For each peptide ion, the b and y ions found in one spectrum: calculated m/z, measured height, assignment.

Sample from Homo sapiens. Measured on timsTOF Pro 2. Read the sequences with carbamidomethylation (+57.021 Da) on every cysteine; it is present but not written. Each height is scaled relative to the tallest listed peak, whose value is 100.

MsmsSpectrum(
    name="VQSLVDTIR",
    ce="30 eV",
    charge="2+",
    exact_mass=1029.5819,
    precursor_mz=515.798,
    mz_array=[228.134, 315.166, 389.251, 428.250, 504.278, 603.346, 716.430, 803.462, 931.521],
    intensity_array=[21, 3, 18, 6, 17, 50, 13, 100, 13],
    annotation=["b(2)", "b(3)", "y(3)", "b(4)", "y(4)", "y(5)", "y(6)", "y(7)", "y(8)"]
)

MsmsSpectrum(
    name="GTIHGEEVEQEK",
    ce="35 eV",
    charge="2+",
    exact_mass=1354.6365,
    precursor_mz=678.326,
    mz_array=[409.219, 632.325, 947.432, 1084.491, 1209.538],
    intensity_array=[24, 100, 56, 31, 49],
    annotation=["b(4)", "y(5)", "y(8)", "y(9)", "b(11)"]
)

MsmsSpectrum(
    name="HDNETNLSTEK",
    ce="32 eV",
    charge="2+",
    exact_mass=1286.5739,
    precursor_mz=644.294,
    mz_array=[253.093, 377.203, 464.235, 496.179, 597.226, 711.269, 792.410],
    intensity_array=[65, 60, 100, 56, 37, 31, 82],
    annotation=["b(2)", "y(3)", "y(4)", "b(4)", "b(5)", "b(6)", "y(7)"]
)

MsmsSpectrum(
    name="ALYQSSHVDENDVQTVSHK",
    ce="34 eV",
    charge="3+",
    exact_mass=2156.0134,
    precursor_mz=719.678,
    mz_array=[284.172, 348.192, 371.204, 457.241, 470.272, 563.282, 571.320, 622.781, 636.297, 680.294, 699.378, 787.373, 797.876, 798.447, 841.392, 844.382, 886.442, 905.422, 913.474, 986.953, 1001.469, 1027.517, 1156.559, 1244.554],
    intensity_array=[35, 19, 45, 28, 69, 36, 75, 30, 100, 41, 39, 38, 17, 8, 49, 31, 34, 23, 17, 41, 8, 8, 8, 8],
    annotation=["y(2)", "b(3)", "y(3)", "y(8)(2+)", "y(4)", "b(5)", "y(5)", "b(11)(2+)", "y(11)(2+)", "b(12)(2+)", "y(6)", "b(7)", "y(14)(2+)", "y(7)", "y(15)(2+)", "b(15)(2+)", "b(8)", "y(16)(2+)", "y(8)", "y(17)(2+)", "b(9)", "y(9)", "y(10)", "b(11)"]
)

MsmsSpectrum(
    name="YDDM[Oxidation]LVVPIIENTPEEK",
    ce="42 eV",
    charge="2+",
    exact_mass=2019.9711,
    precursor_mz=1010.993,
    mz_array=[276.155, 394.124, 405.198, 502.251, 541.160, 603.298, 654.244, 717.341, 753.312, 846.384, 852.381, 959.468, 1169.605, 1175.602, 1268.673],
    intensity_array=[62, 37, 62, 92, 15, 51, 57, 33, 94, 59, 100, 29, 53, 13, 44],
    annotation=["y(2)", "b(3)", "y(3)", "y(4)", "b(4)", "y(5)", "b(5)", "y(6)", "b(6)", "y(7)", "b(7)", "y(8)", "y(10)", "b(10)", "y(11)"]
)

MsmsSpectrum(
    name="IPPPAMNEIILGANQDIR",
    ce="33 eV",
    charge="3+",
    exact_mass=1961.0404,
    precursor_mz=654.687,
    mz_array=[288.203, 308.197, 403.230, 443.741, 500.283, 531.289, 607.327, 645.331, 716.369, 721.370, 773.390, 850.413, 876.459, 886.474, 963.497, 999.558, 1076.581, 1112.642],
    intensity_array=[10, 5, 9, 37, 18, 18, 4, 36, 31, 13, 100, 31, 5, 42, 35, 4, 4, 10],
    annotation=["y(2)", "b(3)", "y(3)", "y(8)(2+)", "y(9)(2+)", "y(4)", "b(6)", "y(5)", "y(6)", "b(7)", "y(7)", "b(8)", "y(16)(2+)", "y(8)", "b(9)", "y(9)", "b(10)", "y(10)"]
)

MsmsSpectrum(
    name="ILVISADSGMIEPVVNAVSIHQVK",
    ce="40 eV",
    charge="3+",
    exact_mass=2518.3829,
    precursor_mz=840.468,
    mz_array=[227.175, 326.244, 374.240, 439.328, 498.285, 511.299, 526.360, 547.819, 597.397, 624.383, 645.880, 710.401, 711.415, 712.424, 766.943, 799.456, 810.483, 860.974, 881.520, 904.490, 962.004, 987.518, 995.563, 997.522, 1041.038, 1094.632, 1097.580, 1100.602, 1147.115, 1229.645, 1290.753, 1419.795],
    intensity_array=[39, 100, 36, 60, 28, 33, 8, 31, 16, 18, 67, 45, 30, 31, 25, 28, 7, 63, 24, 24, 18, 16, 16, 30, 14, 35, 13, 14, 8, 15, 8, 7],
    annotation=["b(2)", "b(3)", "y(3)", "b(4)", "y(9)(2+)", "y(4)", "b(5)", "y(10)(2+)", "b(6)", "y(5)", "y(12)(2+)", "y(13)(2+)", "y(6)", "b(7)", "y(14)(2+)", "b(8)", "y(7)", "y(16)(2+)", "y(8)", "y(17)(2+)", "y(18)(2+)", "b(10)", "y(9)", "y(19)(2+)", "y(20)(2+)", "y(10)", "y(21)(2+)", "b(11)", "y(22)(2+)", "b(12)", "y(12)", "y(13)"]
)

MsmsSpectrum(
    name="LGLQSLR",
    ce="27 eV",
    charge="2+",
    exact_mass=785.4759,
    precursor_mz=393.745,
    mz_array=[288.203, 375.235, 412.255, 499.287, 503.294, 616.378, 673.399],
    intensity_array=[5, 27, 2, 2, 54, 22, 100],
    annotation=["y(2)", "y(3)", "b(4)", "b(5)", "y(4)", "y(5)", "y(6)"]
)

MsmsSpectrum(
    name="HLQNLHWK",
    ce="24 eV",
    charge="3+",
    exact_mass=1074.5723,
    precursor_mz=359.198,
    mz_array=[235.629, 251.150, 333.192, 379.209, 465.241, 470.251, 493.252, 583.335, 606.336, 697.378, 743.395],
    intensity_array=[78, 78, 80, 73, 34, 93, 100, 43, 64, 12, 24],
    annotation=["y(3)(2+)", "b(2)", "y(2)", "b(3)", "b(7)(2+)", "y(3)", "b(4)", "y(4)", "b(5)", "y(5)", "b(6)"]
)

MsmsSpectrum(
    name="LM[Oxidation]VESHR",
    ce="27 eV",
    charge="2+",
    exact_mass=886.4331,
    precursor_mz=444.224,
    mz_array=[261.127, 360.195, 399.210, 528.253, 576.270, 627.321, 713.329, 774.356],
    intensity_array=[9, 40, 39, 72, 23, 100, 4, 12],
    annotation=["b(2)", "b(3)", "y(3)", "y(4)", "b(5)", "y(5)", "b(6)", "y(6)"]
)

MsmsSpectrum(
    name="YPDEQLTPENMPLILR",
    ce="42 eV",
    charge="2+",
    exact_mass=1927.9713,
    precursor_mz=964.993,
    mz_array=[376.150, 401.287, 505.193, 611.424, 633.251, 746.336, 847.383, 856.507, 1082.603, 1183.650, 1187.521],
    intensity_array=[34, 100, 32, 59, 63, 70, 41, 38, 56, 30, 30],
    annotation=["b(3)", "y(3)", "b(4)", "y(5)", "b(5)", "b(6)", "b(7)", "y(7)", "y(9)", "y(10)", "b(10)"]
)